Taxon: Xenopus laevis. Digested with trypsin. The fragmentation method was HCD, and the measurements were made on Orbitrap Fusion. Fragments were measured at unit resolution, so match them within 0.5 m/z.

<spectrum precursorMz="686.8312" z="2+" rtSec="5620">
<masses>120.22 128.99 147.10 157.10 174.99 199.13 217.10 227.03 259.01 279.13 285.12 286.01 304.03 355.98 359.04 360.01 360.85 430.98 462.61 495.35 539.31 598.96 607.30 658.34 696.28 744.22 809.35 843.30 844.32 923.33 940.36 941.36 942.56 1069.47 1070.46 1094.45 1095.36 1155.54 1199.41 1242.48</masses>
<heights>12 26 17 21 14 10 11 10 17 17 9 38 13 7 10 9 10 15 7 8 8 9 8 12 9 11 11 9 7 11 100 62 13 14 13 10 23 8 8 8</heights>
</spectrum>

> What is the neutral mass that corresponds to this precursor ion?
Applying (m/z − 1.00728) × 2 yields 1371.648 Da.

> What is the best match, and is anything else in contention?
  SSEEPFRFNFL, probability 99%

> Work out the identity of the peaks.
y7 = 940.36; y7 isotope = 941.36; b3-H2O = 286.01; b2-H2O = 157.10; y2 = 279.13; a2 = 147.10; b2 = 174.99; y8 = 1069.47; b3 = 304.03; y7-NH3 = 923.33; b9 = 1094.45; y5 = 696.28; y6 = 843.30

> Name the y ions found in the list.
y2, y5, y6, y7 and y8.

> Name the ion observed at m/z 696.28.
m/z 696.28, ion y5, the last 5 residues (RFNFL), charge 1+.

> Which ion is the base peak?
The signal at m/z 940.36 is annotated y7: the last 7 residues (PFRFNFL), charge 1+.